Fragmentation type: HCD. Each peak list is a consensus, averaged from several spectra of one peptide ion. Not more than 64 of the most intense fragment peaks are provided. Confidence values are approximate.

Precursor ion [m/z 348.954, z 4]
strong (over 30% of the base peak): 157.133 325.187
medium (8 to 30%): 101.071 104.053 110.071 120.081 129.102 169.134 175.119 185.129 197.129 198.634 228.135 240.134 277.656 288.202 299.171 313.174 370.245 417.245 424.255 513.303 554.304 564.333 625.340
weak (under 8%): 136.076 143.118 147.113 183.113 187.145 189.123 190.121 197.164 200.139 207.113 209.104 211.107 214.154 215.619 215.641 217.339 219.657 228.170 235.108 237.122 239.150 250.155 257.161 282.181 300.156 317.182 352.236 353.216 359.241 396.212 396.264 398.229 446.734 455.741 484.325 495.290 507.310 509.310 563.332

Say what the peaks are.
{"y1": 175.12, "y2": 288.20, "y3": 417.25, "y4": 554.30, "y4++": 277.66, "y5": 625.34, "y5++": 313.17, "y7++": 398.23, "y8++": 455.74, "b2": 257.16, "b3": 370.25, "y8-H2O++": 446.73, "b2-H2O": 239.15, "b2-NH3": 240.13, "b2-H2O++": 120.08, "b3-H2O": 352.24, "b3-NH3": 353.22, "Imm-Q": 101.07, "Imm-H": 110.07}

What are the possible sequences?
KQLIDGIAHELR
Est. probability: 99%
Competing matches: none in contention

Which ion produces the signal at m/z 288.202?
mz=288.202; ion=y2; description=the last 2 residues (LR), charge 1+

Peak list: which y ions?
y1, y2, y3, y4, y5, y7 and y8.

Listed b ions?
b2 and b3.